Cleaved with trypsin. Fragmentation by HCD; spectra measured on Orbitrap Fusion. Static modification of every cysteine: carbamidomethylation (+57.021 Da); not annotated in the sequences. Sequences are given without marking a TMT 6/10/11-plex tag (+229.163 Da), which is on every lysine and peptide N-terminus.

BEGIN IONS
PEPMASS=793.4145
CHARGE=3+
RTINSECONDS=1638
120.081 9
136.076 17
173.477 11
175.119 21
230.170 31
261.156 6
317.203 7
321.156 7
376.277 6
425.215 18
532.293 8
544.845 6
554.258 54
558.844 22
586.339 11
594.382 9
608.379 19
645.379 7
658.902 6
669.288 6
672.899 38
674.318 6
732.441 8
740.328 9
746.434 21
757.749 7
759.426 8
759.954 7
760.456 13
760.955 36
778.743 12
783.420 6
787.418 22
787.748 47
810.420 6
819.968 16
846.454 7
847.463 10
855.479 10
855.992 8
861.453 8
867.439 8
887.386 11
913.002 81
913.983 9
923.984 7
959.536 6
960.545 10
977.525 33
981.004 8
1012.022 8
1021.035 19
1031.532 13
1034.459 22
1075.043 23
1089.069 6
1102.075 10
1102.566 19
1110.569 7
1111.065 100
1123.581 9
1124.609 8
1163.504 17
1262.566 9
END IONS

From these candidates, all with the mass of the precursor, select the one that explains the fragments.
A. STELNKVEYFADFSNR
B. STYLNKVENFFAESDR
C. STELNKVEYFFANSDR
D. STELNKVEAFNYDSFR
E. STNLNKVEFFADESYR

STNLNKVEFFADESYR, option E. Compare the matched b and y ions: 5 for A, 5 for B, 5 for C, 5 for D and 28 for E.

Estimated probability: 90%
Ions assigned:
175.119 → y(1)
425.215 → y(3)
554.258 → y(4)
669.288 → y(5)
740.328 → y(6)
887.386 → y(7)
1034.459 → y(8)
1163.504 → y(9)
1262.566 → y(10)
810.420 → y(11)++
867.439 → y(12)++
923.984 → y(13)++
981.004 → y(14)++
1031.532 → y(15)++
317.203 → b(1)
532.293 → b(3)
645.379 → b(4)
759.426 → b(5)
558.844 → b(6)++
608.379 → b(7)++
672.899 → b(8)++
746.434 → b(9)++
819.968 → b(10)++
855.479 → b(11)++
913.002 → b(12)++
977.525 → b(13)++
1021.035 → b(14)++
1102.566 → b(15)++
321.156 → y(2)-NH3
787.418 → parent-H2O+++
787.748 → parent-NH3+++
120.081 → Imm-F
136.076 → Imm-Y
230.170 → intact tag